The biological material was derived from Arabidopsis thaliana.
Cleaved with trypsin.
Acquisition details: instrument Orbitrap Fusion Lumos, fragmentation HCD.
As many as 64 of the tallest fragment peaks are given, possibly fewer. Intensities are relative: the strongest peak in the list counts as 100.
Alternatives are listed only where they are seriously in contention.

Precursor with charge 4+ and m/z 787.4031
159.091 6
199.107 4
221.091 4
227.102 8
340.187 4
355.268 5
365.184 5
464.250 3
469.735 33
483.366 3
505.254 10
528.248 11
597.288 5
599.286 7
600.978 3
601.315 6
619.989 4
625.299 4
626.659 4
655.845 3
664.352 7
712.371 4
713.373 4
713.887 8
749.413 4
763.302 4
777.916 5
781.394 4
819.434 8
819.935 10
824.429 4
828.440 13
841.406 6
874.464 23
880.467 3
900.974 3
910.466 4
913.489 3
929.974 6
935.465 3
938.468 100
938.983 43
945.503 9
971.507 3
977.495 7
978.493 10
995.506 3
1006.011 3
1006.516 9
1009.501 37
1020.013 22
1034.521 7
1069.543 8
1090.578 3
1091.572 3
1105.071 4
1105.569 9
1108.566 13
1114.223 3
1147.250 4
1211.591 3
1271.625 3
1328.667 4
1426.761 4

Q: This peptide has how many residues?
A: Its length is 29 residues.

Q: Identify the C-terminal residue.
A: Lysine, written K.

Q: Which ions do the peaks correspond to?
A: 365.184: y3; 528.248: y4; 599.286: y5; 712.371: y6; 841.406: y7; 938.468: y8; 469.735: y8(2+); 1009.501: y9; 505.254: y9(2+); 1108.566: y10; 1271.625: y11; 1328.667: y12; 910.466: y17(2+); 355.268: b3; 483.366: b4; 664.352: b12(2+); 1426.761: b13; 713.887: b13(2+); 749.413: b14(2+); 777.916: b15(2+); 828.440: b16(2+); 1020.013: b19(2+); 1069.543: b20(2+); 713.373: b20(3+); 1105.071: b21(2+); 464.250: y4-CH4SO; 874.464: y8-CH4SO; 945.503: y9-CH4SO; 1090.578: y10-H2O; 655.845: b12-NH3(2+); 819.434: b16-H2O(2+); 819.935: b16-NH3(2+); 900.974: b17-H2O(2+); 929.974: b18-NH3(2+); 199.107: internal PE-CO; 221.091: internal YG; 227.102: internal PE; 340.187: internal PEL; 159.091: immonium W; 1091.572: y10-H2O iso1; 1105.569: b21(2+) iso1

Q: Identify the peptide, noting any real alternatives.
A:
- KLLKPDSSNWSAVAGTYGYVAPELAYAM[Oxidation]K, probability 99%

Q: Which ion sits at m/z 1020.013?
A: The peak at m/z 1020.013 is b19(2+): the first 19 residues (KLLKPDSSNWSAVAGTYGY), charge 2+.

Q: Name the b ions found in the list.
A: b3, b4, b12, b13, b14, b15, b16, b19, b20 and b21.